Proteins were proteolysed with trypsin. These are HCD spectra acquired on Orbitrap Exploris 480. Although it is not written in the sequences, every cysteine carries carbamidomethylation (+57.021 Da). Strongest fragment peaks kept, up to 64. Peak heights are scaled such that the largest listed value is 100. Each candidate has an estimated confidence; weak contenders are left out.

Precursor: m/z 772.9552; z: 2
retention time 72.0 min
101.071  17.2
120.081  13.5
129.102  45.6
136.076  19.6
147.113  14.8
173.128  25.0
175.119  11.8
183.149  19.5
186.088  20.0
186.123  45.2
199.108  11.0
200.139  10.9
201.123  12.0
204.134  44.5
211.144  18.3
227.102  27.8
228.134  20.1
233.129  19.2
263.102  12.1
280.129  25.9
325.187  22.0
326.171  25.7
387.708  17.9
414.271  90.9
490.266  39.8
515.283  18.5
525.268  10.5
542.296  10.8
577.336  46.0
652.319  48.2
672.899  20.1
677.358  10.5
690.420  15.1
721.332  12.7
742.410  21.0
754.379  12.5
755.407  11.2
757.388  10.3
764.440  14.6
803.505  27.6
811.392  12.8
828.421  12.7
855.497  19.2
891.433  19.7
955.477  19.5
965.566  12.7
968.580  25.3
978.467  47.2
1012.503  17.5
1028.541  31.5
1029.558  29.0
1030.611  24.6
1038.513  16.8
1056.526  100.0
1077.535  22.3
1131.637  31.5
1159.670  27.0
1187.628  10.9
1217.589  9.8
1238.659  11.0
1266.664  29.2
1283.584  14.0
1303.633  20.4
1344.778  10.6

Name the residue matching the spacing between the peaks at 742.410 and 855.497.
Observed difference: 113.087. Matching residue: leucine or isoleucine (L/I). Residue mass: 113.084.

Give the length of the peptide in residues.
14 amino acid residues.

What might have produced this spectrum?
{"SLGKENILIYPIGK": "99%"}

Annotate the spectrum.
129.102  y1-H2O
136.076  imm Y
147.113  y1
173.128  a2
186.123  y2-H2O
201.123  b2
204.134  y2
414.271  y4
515.283  b5
577.336  y5
672.899  y12^2
690.420  y6
742.410  b7
764.440  parent-NH3^2
803.505  y7
855.497  b8
968.580  b9
1131.637  b10
1159.670  y10
1344.778  y12
Likely co-fragmented peptide: QVSNITNALSGQVAGVQTTSGNGQPGTGSTVR [z=4] - y1 175.119, b2 228.134, b5 542.296, y7 677.358, b7 757.388, b8 828.421, b10 1028.541, y13 1217.589